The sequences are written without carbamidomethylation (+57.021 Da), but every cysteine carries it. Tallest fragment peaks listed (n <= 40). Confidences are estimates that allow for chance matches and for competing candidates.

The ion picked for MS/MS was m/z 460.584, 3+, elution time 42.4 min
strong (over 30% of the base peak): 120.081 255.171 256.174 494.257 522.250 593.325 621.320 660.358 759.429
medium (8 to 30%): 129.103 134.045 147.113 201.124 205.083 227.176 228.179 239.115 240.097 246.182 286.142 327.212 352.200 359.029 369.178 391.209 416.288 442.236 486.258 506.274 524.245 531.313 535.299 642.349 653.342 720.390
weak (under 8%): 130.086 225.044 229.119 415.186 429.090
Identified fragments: 147.11 -> y1 +K, 246.18 -> y2 +V, 416.29 -> y4 +GI, 531.31 -> y5 +D, 660.36 -> y6 +Q[Deamidated], 759.43 -> y7 +V, 391.21 -> b3 +RFS, 522.25 -> b4 +M, 621.32 -> b5 +V, 720.39 -> b6 +V, 129.10 -> y1-H2O, 130.09 -> y1-NH3, 642.35 -> y6-H2O, 494.26 -> a4, 593.33 -> a5, 201.12 -> internal-VQ[Deamidated]-CO, 229.12 -> internal-VQ[Deamidated], 286.14 -> internal-DGI, 415.19 -> internal-Q[Deamidated]DGI, 120.08 -> Imm-F
Proposed peptides: {"RFSMVVQ[Deamidated]DGIVK": "near certain"}
PTMs: deamidation on Q7
Chemical formula: C61H102N16O18S
Intensity explained: 64%
Bonds covered: 8 of 11
Source protein: Peroxiredoxin-5, mitochondrial (PRDX5, P30044)
Residues: 180-191
Taxon: Homo sapiens
Measured neutral mass: 1378.730 Da

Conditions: Taxon: Homo sapiens. Cleaved with trypsin. MS/MS fragmentation: HCD.